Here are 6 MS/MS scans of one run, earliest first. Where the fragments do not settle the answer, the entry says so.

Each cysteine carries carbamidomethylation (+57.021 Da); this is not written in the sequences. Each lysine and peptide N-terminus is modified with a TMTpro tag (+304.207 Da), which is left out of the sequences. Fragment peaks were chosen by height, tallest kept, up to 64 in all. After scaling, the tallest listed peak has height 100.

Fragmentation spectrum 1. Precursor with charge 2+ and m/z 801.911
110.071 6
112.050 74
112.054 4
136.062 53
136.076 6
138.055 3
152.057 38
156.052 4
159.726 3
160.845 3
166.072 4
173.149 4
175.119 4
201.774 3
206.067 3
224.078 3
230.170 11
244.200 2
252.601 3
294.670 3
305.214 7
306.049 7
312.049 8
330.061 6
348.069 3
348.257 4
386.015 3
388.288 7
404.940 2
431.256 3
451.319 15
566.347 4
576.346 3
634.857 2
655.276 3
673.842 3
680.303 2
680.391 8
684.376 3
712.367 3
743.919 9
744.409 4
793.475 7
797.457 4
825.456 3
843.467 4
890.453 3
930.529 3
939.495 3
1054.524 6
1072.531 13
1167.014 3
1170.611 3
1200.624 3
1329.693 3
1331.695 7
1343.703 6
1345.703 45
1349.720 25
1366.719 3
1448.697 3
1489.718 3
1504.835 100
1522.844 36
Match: GS(ph)GSHLNDK
Confidence in the match: 70%
Other candidates: GSGS(ph)HLNDK (prob. 20%)
The fragments leave the site open.
Source protein: Basigin (Bsg, P26453) | Residues: 370-378 | Protein's organism: Rattus norvegicus
Annotated peaks for the leading candidate:
imm H: 110.071
tag ion: 305.214
b2-H3PO4: 431.256
y1: 451.319
y2: 566.347
b4-H2O: 655.276
y3: 680.391
b5-H3PO4: 712.367
y4: 793.475
b6-H3PO4: 825.456
y5: 930.529
b7-H3PO4: 939.495
b8-H3PO4: 1054.524

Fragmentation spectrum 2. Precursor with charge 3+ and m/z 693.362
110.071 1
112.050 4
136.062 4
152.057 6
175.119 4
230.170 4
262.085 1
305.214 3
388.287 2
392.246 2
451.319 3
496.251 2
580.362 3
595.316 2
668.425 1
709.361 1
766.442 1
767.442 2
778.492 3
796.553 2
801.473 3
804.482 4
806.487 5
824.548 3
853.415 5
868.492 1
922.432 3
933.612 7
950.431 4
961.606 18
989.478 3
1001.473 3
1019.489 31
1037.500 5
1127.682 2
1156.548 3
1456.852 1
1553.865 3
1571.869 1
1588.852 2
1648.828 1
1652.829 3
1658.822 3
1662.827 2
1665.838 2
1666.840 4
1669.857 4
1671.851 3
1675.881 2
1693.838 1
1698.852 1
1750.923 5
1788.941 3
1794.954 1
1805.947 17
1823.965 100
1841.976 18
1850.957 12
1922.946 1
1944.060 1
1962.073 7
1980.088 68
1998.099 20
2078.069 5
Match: SKHPS(ph)GSNVSFSR
Confidence in the match: 98%
Mods: phosphorylation on S5 | Theoretical neutral mass: 2077.0603 Da | Explained intensity: 23% | Bonds covered: 9 of 12 | Order not shown by the fragments: P4-S5, G6-S7, F11-S12
Annotated peaks:
imm H: 110.071
y1: 175.119
tag ion: 305.214
b1: 392.246
y4: 496.251
y5: 595.316
y6: 709.361
a2: 796.553
b2: 824.548
y8: 853.415
y9-H3PO4: 922.432
a3: 933.612
b3: 961.606
y10-H3PO4: 1019.489
b5-H3PO4: 1127.682
y11-H3PO4: 1156.548
b10-H3PO4: 1571.869
y12-H3PO4: 1588.852
b10-NH3: 1652.829
b10: 1669.857
prec: 2078.069

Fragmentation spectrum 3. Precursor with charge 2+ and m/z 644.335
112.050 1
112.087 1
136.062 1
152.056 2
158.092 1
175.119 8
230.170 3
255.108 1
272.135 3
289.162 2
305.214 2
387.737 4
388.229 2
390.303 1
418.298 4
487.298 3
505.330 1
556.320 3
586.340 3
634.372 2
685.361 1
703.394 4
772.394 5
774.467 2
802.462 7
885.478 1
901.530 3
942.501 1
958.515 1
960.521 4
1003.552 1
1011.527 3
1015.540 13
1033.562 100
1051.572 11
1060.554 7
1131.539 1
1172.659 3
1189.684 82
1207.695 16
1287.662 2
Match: LSES(ph)VVNR
Confidence in the match: 99%
Mods: phosphorylation on S4 | Theoretical neutral mass: 1286.6556 Da | Explained intensity: 18% | Bonds covered: 7 of 7 | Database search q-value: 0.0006 | Source protein: MICOS complex subunit Mic25 (Chchd6, D4A7N1) | Residues: 30-37 | Protein's organism: Rattus norvegicus | Order not shown by the fragments: none
Annotated peaks:
imm R-NH3: 112.087
y1-NH3: 158.092
y1: 175.119
y2-NH3: 272.135
y2: 289.162
tag ion: 305.214
y3: 388.229
a1: 390.303
b1: 418.298
y4: 487.298
b2: 505.330
y5-H3PO4: 556.320
b3: 634.372
y6-H3PO4: 685.361
b4-H3PO4: 703.394
y7-H3PO4: 772.394
b5-H3PO4: 802.462
b6-H3PO4: 901.530
prec: 1287.662

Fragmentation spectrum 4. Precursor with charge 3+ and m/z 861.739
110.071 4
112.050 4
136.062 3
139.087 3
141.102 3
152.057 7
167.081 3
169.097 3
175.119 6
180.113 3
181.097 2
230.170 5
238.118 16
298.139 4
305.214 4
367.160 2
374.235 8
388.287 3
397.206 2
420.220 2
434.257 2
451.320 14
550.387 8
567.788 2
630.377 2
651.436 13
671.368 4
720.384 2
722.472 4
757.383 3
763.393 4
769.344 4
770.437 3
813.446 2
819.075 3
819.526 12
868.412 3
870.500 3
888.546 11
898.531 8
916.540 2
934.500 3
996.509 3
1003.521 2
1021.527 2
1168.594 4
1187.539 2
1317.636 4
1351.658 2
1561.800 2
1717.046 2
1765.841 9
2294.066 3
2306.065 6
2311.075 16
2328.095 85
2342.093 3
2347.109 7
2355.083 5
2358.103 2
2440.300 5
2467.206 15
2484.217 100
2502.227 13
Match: GVSGDREENS(ph)FSLNSSISSAR
Confidence in the match: 90%
Mods: phosphorylation on S10 | Theoretical neutral mass: 2582.1934 Da | Explained intensity: 9% | Bonds covered: 7 of 20 | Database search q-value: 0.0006 | Source protein: Microtubule-associated protein 2 (Map2, P15146) | Residues: 1560-1580 | Protein's organism: Rattus norvegicus | Order not shown by the fragments: G1-D5, R6-E8, N9-S10, L13-I17, S18-A20
Annotated peaks:
y1: 175.119
tag ion: 305.214
y4: 420.220
b8^2: 567.788
b5: 720.384
y9: 934.500
y10-H2O: 1003.521
y10: 1021.527
y11: 1168.594
b10-H3PO4: 1317.636
y13-H3PO4: 1351.658
y16-H3PO4: 1765.841

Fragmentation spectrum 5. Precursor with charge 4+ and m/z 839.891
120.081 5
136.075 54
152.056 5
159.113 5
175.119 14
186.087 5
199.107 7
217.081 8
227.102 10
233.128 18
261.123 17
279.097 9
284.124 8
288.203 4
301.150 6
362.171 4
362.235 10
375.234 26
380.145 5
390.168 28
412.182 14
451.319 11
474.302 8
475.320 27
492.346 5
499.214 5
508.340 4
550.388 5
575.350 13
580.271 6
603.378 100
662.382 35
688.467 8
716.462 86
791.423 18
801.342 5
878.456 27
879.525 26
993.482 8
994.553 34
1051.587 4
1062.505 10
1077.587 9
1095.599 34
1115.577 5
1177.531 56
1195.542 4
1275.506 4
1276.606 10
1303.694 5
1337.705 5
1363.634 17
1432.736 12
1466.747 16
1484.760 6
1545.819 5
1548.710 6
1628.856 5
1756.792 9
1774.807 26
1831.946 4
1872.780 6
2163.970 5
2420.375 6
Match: GIQLYDTPYEPEGQSVDS(ph)DSESTVSLR
Confidence in the match: 98%
Mods: phosphorylation on S18 | Theoretical neutral mass: 3355.5305 Da | Explained intensity: 88% | Bonds covered: 18 of 26 | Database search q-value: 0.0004 | Order not shown by the fragments: P8-E10, P11-V16, D17-S18
Annotated peaks:
imm Y: 136.075
y1: 175.119
GQ internal: 186.087
TP internal: 199.107
DT internal: 217.081
EP internal: 227.102
PY-CO internal: 233.128
PY internal: 261.123
YD internal: 279.097
PEG internal: 284.124
y2: 288.203
TPY internal: 362.171
b1: 362.235
y3: 375.234
YDT internal: 380.145
PYE internal: 390.168
PEGQ internal: 412.182
y4: 474.302
b2: 475.320
PEGQS internal: 499.214
y5: 575.350
b3: 603.378
y6: 662.382
a4: 688.467
b4: 716.462
y7: 791.423
y8: 878.456
b5: 879.525
y9: 993.482
b6: 994.553
y10-H3PO4: 1062.505
b7-H2O: 1077.587
b7: 1095.599
y11-H3PO4: 1177.531
y11: 1275.506
y12-H3PO4: 1276.606
b9-H2O: 1337.705
y13-H3PO4: 1363.634
b10-H2O: 1466.747
b10: 1484.760
y15-H3PO4: 1548.710
y17-H3PO4: 1774.807
y17: 1872.780
y20-H3PO4: 2163.970

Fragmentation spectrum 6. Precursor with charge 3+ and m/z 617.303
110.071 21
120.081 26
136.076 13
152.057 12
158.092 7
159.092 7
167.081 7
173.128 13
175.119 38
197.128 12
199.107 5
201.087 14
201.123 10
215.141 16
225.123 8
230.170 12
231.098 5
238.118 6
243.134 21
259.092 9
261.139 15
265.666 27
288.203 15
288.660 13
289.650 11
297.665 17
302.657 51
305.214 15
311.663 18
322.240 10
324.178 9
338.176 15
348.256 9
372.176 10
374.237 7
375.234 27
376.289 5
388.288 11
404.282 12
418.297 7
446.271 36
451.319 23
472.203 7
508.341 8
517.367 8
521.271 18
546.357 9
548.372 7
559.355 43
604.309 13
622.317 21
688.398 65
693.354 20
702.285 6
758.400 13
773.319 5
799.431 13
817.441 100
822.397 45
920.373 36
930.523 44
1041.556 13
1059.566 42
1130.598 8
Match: S(ph)M(ox)TAELEELASIR
Confidence in the match: 99%
Mods: phosphorylation on S1 and oxidation on M2 | Theoretical neutral mass: 1848.8865 Da | Explained intensity: 62% | Bonds covered: 10 of 12 | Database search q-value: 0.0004 | Order not shown by the fragments: S1-T3
Annotated peaks:
y1-NH3: 158.092
SI-CO internal: 173.128
y1: 175.119
AE internal: 201.087
SI internal: 201.123
EL-CO internal: 215.141
EL-H2O internal: 225.123
EE-CO internal: 231.098
EL internal: 243.134
EE internal: 259.092
y2: 288.203
tag ion: 305.214
ELE internal: 372.176
y3: 375.234
y4: 446.271
b2-H3PO4: 521.271
y5: 559.355
b3-H3PO4: 622.317
y6: 688.398
b4-H3PO4: 693.354
b3-H2O: 702.285
b4-H2O: 773.319
y7-H2O: 799.431
y7: 817.441
b5-H3PO4: 822.397
b5: 920.373
y8: 930.523
y9-H2O: 1041.556
y9: 1059.566
y10: 1130.598

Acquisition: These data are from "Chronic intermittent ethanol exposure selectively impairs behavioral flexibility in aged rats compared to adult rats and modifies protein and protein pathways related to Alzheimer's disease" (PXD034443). Organism of origin: Rattus norvegicus. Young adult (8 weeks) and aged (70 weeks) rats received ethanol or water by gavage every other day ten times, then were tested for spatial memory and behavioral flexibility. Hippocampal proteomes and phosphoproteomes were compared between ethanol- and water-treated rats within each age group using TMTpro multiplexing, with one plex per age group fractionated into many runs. Conditions of this sample: material: hippocampus; time: young adult (8 weeks old at start); extract: phosphopeptide enrichment; tmt mix: ethanol gavage and water gavage rats; fraction: 10. Digestion enzyme: trypsin. MS instrument: Q Exactive HF.